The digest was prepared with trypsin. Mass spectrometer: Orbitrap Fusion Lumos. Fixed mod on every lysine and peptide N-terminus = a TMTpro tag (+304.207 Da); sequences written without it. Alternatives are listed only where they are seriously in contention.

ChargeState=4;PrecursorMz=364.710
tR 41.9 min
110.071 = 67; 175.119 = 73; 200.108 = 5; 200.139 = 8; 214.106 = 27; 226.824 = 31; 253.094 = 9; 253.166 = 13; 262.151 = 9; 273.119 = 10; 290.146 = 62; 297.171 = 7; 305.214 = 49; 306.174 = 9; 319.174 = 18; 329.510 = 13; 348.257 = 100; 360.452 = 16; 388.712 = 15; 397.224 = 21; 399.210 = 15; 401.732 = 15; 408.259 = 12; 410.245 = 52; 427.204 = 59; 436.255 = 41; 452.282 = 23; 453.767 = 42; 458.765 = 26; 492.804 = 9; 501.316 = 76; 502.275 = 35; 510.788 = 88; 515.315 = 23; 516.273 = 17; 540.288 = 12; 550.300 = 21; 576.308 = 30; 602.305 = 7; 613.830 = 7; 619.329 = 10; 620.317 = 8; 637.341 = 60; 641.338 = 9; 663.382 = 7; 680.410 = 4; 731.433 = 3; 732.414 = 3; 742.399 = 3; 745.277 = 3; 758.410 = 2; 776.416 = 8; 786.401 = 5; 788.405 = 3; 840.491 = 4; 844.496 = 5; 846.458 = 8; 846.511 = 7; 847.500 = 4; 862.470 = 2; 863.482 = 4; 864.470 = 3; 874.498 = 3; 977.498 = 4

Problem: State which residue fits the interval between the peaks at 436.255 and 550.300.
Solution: Gap of 114.045 observed, consistent with residue mass 114.043 for asparagine (N).

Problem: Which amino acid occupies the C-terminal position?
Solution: It is arginine (R).

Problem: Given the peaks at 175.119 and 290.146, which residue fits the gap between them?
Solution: Observed difference: 115.027. Matching residue: aspartate (D). Residue mass: 115.027.

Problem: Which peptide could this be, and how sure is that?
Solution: MNIRPLHDR, probability 99%

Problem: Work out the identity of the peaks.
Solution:
175.119,y1+
290.146,y2+
427.204,y3+
214.106,y3++
540.288,y4+
637.341,y5+
319.174,y5++
397.224,y6++
453.767,y7++
510.788,y8++
436.255,b1+
550.300,b2+
663.382,b3+
410.245,b4++
515.315,b6++
273.119,y2-NH3+
619.329,y5-H2O+
620.317,y5-NH3+
776.416,y6-NH3+
388.712,y6-NH3++
502.275,y8-NH3++
401.732,b4-NH3++
408.259,a1+
360.452,precursor-NH3++++
253.094,int. HD
110.071,H immonium
305.214,tag ion

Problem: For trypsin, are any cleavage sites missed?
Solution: Zero.

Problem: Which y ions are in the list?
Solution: y1, y2, y3, y4, y5, y6, y7 and y8.